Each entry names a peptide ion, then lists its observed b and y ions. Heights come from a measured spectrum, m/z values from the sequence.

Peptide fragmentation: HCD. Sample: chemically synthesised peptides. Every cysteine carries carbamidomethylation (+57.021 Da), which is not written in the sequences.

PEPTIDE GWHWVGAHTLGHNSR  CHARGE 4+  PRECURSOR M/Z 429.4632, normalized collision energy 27
794.373[147] (b7)
784.406[318] (y7)
723.336[61] (b6)
683.358[393] (y6)
667.839[244] (y12 2+)
666.315[54] (b5)
601.796[167] (b11 2+)
574.800[658] (y11 2+)
570.274[815] (y5)
567.246[64] (b4)
525.265[853] (y10 2+)
513.253[194] (y4)
496.755[54] (y9 2+)
491.248[1000] (y13 3+)
485.234[622] (b13 3+)
466.220[75] (b8 2+)
461.236[388] (y8 2+)
447.220[46] (b12 3+)
392.707[552] (y7 2+)
383.535[46] (y11 3+)
381.167[341] (b3)
376.194[960] (y3)
350.513[142] (y10 3+)
342.183[127] (y6 2+)
331.506[65] (y9 3+)
307.827[455] (y8 3+)
285.641[228] (y5 2+)
262.151[175] (y2)
257.130[171] (y4 2+)
244.108[258] (b2)
175.119[154] (y1)

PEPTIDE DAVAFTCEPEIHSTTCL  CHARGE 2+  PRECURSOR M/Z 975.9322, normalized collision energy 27
1594.688[292] (y13)
1558.684[115] (b14)
1447.619[755] (y12)
1346.572[364] (y11)
1186.541[235] (y10)
1057.498[1000] (y9)
831.403[105] (y7)
718.319[256] (y6)
357.177[317] (b4)
286.140[521] (b3)
187.071[221] (b2)

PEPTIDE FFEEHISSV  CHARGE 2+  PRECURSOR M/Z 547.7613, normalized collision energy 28
977.436[89] (b8)
947.447[514] (y8)
890.404[211] (b7)
803.372[200] (b6)
800.378[1000] (y7)
690.288[199] (b5)
671.336[162] (y6)
542.293[188] (y5)
474.227[61] (y8 2+)
445.706[55] (b7 2+)
424.187[41] (b3)
405.234[27] (y4)
402.190[38] (b6 2+)
345.648[24] (b5 2+)
295.144[348] (b2)
292.150[69] (y3)
205.118[366] (y2)
118.086[253] (y1)

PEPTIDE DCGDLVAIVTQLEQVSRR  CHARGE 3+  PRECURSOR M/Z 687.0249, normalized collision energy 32
1116.612[10] (y9)
1015.564[12] (y8)
972.520[13] (y17 2+)
892.505[1000] (y16 2+)
863.994[204] (y15 2+)
844.387[9] (b8)
806.481[386] (y14 2+)
774.422[34] (y6)
749.939[541] (y13 2+)
700.404[685] (y12 2+)
664.886[136] (y11 2+)
660.266[21] (b6)
645.379[22] (y5)
608.344[85] (y10 2+)
561.197[44] (b5)
558.810[22] (y9 2+)
448.113[120] (b4)
333.086[74] (b3)
276.065[149] (b2)
175.119[93] (y1)

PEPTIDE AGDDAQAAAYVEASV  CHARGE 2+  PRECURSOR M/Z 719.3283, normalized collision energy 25
1162.501[290] (b12)
1033.458[557] (b11)
934.390[666] (b10)
771.327[415] (b9)
700.290[374] (b8)
558.215[205] (b6)
504.266[233] (y5)
405.198[187] (y4)
276.155[216] (y3)
205.118[1000] (y2)
118.086[255] (y1)

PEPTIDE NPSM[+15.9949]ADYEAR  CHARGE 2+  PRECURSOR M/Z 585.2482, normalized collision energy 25
1055.446[10] (y9)
995.378[6] (b9)
958.393[178] (y8)
924.340[29] (b8)
871.361[214] (y7)
795.298[11] (b7)
724.326[331] (y6)
653.289[186] (y5)
632.234[33] (b6)
538.262[150] (y4)
528.227[1000] (y9 2+)
517.208[32] (b5)
479.700[204] (y8 2+)
446.170[61] (b4)
436.184[29] (y7 2+)
375.199[93] (y3)
299.135[40] (b3)
246.156[168] (y2)
212.103[194] (b2)
175.119[38] (y1)

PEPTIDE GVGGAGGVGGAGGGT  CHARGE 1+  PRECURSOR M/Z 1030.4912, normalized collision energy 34
911.433[25] (b14)
874.401[109] (y13)
854.411[29] (b13)
817.380[42] (y12)
797.390[36] (b12)
760.358[39] (y11)
740.369[89] (b11)
689.321[238] (y10)
669.331[114] (b10)
632.300[180] (y9)
612.310[109] (b9)
575.278[300] (y8)
555.289[222] (b8)
476.210[880] (y7)
456.220[808] (b7)
419.188[283] (y6)
399.199[1000] (b6)
362.167[228] (y5)
342.177[574] (b5)
291.130[268] (y4)
271.140[384] (b4)
234.108[54] (y3)
214.119[282] (b3)
177.087[105] (y2)
157.097[96] (b2)
120.066[35] (y1)

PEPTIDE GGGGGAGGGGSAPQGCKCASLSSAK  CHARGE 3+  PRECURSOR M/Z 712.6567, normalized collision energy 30
1393.656[112] (y13)
1168.545[53] (y11)
954.439[117] (y21 2+)
925.928[161] (y20 2+)
890.409[1000] (y19 2+)
861.898[397] (y18 2+)
833.388[224] (y17 2+)
823.398[43] (y8)
804.877[152] (y16 2+)
776.366[50] (y15 2+)
732.850[91] (y14 2+)
697.332[373] (y13 2+)
392.214[51] (y4)
357.152[158] (b6)
305.182[42] (y3)
286.115[105] (b5)
229.093[34] (b4)
172.072[41] (b3)
147.113[53] (y1)
115.050[19] (b2)

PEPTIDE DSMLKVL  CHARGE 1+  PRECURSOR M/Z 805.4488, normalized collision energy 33
690.422[15] (y6)
674.354[627] (b6)
575.286[61] (b5)
447.191[482] (b4)
359.265[363] (y3)
334.107[1000] (b3)
231.170[39] (y2)
203.066[115] (b2)
132.102[23] (y1)

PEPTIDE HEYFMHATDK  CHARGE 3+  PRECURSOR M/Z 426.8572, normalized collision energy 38
849.392[20] (y7)
708.281[224] (b5)
702.324[41] (y6)
577.241[312] (b4)
571.283[141] (y5)
509.216[9] (b8 2+)
458.692[21] (b7 2+)
434.225[282] (y4)
430.172[488] (b3)
423.174[160] (b6 2+)
363.187[248] (y3)
351.666[9] (y6 2+)
286.145[130] (y5 2+)
267.109[792] (b2)
262.140[430] (y2)
147.113[1000] (y1)

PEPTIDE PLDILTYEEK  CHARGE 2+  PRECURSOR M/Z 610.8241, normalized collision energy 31
1123.588[408] (y9)
1074.535[33] (b9)
1010.504[1000] (y8)
945.493[36] (b8)
895.477[218] (y7)
782.393[473] (y6)
669.309[408] (y5)
568.261[172] (y4)
552.339[101] (b5)
439.255[255] (b4)
405.198[74] (y3)
326.171[721] (b3)
276.155[202] (y2)
211.144[525] (b2)
147.113[245] (y1)